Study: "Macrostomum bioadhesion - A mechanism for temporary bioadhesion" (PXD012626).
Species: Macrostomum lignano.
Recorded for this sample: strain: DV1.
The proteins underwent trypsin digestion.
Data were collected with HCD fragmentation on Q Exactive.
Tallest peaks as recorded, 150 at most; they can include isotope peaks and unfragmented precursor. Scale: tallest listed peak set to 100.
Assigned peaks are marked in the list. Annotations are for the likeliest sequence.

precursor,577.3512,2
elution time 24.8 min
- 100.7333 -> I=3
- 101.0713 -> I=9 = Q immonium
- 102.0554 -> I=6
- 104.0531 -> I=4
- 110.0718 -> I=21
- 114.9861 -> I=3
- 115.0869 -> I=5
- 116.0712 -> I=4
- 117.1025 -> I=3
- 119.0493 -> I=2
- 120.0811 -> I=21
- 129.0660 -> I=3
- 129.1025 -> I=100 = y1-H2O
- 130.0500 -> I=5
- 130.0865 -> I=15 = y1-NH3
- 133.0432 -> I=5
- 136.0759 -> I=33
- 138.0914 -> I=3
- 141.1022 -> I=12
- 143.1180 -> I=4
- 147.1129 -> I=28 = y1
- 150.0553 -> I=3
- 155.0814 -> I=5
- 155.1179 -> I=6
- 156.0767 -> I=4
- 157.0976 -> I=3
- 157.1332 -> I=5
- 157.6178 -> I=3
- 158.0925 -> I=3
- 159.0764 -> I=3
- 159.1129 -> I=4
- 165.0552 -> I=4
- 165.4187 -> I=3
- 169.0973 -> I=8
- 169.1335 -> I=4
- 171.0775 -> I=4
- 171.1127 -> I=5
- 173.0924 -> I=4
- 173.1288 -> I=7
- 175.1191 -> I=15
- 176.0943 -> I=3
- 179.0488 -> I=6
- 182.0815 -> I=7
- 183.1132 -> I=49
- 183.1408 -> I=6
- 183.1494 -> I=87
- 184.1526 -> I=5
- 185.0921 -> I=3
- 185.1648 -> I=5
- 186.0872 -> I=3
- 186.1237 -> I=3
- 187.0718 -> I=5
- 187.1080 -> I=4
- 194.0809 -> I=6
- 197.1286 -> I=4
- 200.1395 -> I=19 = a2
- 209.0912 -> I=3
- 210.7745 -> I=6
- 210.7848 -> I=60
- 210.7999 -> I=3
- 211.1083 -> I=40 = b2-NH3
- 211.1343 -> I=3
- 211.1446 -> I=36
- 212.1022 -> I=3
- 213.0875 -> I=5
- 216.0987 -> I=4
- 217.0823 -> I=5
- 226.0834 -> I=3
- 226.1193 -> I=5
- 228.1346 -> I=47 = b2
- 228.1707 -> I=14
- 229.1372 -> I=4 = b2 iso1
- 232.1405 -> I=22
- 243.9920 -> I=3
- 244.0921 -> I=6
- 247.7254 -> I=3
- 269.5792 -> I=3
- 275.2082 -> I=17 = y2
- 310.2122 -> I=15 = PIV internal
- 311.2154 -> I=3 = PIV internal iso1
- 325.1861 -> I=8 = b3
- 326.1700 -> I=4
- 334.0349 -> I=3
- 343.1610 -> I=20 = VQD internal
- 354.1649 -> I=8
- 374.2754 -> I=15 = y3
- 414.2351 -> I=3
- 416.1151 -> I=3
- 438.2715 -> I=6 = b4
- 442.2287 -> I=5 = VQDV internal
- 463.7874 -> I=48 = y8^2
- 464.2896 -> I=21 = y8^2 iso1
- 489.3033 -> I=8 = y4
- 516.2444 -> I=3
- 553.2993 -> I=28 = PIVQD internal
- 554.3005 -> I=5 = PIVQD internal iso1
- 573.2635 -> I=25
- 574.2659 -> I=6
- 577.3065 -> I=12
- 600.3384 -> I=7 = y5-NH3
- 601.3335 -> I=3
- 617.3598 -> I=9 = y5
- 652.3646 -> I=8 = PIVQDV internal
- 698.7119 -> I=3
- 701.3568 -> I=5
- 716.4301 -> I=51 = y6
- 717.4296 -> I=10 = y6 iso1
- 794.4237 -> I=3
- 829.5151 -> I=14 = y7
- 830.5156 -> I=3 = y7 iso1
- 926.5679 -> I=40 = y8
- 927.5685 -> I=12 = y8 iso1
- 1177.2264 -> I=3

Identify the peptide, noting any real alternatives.
LNPIVQDVKK (confidence 99%)

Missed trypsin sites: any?
The count is 1, after K9.